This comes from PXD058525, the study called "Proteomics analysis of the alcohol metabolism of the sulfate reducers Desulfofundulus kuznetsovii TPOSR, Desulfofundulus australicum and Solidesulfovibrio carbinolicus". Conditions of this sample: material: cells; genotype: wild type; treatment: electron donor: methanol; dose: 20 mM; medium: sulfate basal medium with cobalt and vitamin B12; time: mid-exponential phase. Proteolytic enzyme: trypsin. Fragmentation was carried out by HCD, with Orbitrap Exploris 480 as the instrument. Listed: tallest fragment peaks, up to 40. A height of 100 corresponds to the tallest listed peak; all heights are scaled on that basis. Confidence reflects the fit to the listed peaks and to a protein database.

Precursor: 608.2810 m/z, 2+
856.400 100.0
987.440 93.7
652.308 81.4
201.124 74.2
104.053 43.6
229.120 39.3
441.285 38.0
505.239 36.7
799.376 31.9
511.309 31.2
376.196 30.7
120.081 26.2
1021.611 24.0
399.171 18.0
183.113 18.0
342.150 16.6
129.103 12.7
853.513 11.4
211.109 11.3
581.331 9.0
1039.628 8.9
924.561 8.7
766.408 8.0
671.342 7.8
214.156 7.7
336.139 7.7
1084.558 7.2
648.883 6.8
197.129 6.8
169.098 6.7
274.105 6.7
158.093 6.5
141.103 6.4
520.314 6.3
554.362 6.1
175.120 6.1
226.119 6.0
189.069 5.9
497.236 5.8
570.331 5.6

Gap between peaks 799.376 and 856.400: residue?
The gap is 57.024, which matches glycine (G), residue mass 57.021.

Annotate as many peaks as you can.
imm(M) = 104.053 | imm(F) = 120.081 | y1-17 = 158.093 | y1 = 175.120 | internal MG = 189.069 | a2 = 201.124 | b2-18 = 211.109 | b2 = 229.120 | internal MGF = 336.139 | b3-18 = 342.150 | y4 = 376.196 | b4-18 = 399.171 | y5 = 505.239 | y6 = 652.308 | y7 = 799.376 | y8 = 856.400 | y9 = 987.440

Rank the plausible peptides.
EVMGFFEGGSR
Est. probability: 99%

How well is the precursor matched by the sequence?
Error in ppm: +6.9 (calculated m/z 608.2768).

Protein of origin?
DUF1134 domain-containing protein (C3Y92_00190, A0A4P6HHC2, Solidesulfovibrio carbinolicus), residues 176 to 186.

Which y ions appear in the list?
y1, y4, y5, y6, y7, y8 and y9.